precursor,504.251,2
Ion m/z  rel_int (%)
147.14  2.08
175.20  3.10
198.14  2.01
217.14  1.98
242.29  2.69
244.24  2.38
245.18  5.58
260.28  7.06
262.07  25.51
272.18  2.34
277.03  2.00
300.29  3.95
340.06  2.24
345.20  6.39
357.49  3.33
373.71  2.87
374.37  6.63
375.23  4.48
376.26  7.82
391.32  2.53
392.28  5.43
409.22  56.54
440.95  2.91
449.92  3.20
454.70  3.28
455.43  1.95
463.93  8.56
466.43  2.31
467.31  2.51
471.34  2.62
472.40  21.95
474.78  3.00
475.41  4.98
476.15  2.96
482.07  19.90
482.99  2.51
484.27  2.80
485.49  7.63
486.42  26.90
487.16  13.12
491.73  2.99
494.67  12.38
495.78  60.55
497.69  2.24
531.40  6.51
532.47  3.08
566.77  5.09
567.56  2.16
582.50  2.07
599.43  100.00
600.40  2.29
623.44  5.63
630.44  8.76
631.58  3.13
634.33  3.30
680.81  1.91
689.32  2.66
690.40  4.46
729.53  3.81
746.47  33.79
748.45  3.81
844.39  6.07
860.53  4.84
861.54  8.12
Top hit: M[Oxidation]NFPQNLK (confidence 99%)
PTMs: oxidation on M1; Cleavages seen: 6 of 7; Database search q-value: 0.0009; Species: Bacteroides thetaiotaomicron; Neutral mass: 1006.487 Da; Stretches of unproven order: P4-Q5
Annotated peaks: 147.14 (y1) | 242.29 (y2-H2O) | 244.24 (b2-H2O) | 245.18 (b2-NH3) | 260.28 (y2) | 262.07 (b2) | 374.37 (y3) | 392.28 (b3-NH3) | 409.22 (b3) | 599.43 (y5) | 600.40 (y5 iso1) | 634.33 (b5) | 729.53 (y6-NH3) | 746.47 (y6) | 748.45 (b6) | 844.39 (b7-NH3) | 860.53 (y7) | 861.54 (b7)

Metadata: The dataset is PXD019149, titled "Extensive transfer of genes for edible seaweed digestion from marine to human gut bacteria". Species of origin: Bacteroides thetaiotaomicron. The sample: strain: 3731. The protein sample was treated with trypsin for digestion. Instrument: LTQ Orbitrap Classic; fragmentation: CID. The fragment scans are low resolution (about ±0.5 m/z).